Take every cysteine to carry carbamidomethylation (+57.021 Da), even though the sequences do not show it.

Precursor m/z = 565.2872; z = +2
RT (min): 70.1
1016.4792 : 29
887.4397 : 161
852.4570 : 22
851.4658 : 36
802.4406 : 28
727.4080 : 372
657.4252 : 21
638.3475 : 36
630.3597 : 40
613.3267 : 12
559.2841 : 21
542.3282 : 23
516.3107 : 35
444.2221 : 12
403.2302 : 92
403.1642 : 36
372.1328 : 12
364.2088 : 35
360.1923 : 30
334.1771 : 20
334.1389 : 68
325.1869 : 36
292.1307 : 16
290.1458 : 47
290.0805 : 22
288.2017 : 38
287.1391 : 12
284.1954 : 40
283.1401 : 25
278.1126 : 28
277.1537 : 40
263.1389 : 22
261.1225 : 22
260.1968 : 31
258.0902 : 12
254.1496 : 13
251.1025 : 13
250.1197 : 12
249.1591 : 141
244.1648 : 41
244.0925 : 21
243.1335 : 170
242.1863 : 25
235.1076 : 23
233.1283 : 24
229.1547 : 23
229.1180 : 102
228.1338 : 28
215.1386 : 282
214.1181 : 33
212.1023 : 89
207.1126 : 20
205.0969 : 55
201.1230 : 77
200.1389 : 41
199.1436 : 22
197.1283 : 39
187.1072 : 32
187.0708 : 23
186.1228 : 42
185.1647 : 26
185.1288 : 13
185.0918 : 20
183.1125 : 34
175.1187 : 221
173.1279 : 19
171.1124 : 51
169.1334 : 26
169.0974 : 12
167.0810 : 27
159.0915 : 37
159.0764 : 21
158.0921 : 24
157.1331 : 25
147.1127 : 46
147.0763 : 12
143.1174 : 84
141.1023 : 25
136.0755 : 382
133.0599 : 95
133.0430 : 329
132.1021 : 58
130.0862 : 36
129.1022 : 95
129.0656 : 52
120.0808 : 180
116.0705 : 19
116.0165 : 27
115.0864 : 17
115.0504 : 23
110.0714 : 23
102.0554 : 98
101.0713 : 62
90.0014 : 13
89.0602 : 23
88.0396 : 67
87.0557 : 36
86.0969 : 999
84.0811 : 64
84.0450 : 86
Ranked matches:
- LECPNILDR - 99%
Modified residues: only the fixed ones | Formula: C47H80N14O16S | Error: +0.1 ppm | Intensity explained: 50% | Bond coverage: 8 of 8 | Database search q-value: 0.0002 | Source protein: Beta-crystallin A2 (cryba2a, Q6IQU2) | Residues: 32-40 | Taxon: Danio rerio
Fragment assignments: L/I immonium (86.10) | y6 (727.41) | C(cam) immonium (133.04) | a2 (215.14) | y1 (175.12) | b2 (243.13) | y7 (887.44) | E immonium (102.06) | y3 (403.23) | E-H2O immonium (84.05) | D immonium (88.04) | y2 (290.15) | y5 (630.36) | N immonium (87.06) | b3 (403.16) | int(PNI) (325.19) | y4 (516.31) | y6++ (364.21) | y8 (1016.48) | y1-NH3 (158.09) | y7++ (444.22) | y5-NH3 (613.33) | int(CPN) (372.13)

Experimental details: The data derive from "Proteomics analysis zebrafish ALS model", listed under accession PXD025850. The sample was sourced from Danio rerio. Larvae lysed, TCA/acetone precipitation, urea, DTT reduction, iodoacetamide alkylation, trypsin digestion, C18 ZipTip cleanup; Easy-nLC II nanoLC on C18 column coupled to Q Exactive, data-dependent top17, 140 min gradient. Experimental condition: material: whole larvae; time: 6 days post fertilization. Enzymatic digestion was performed using trypsin. The mass spectrometer used for acquisition was Q Exactive.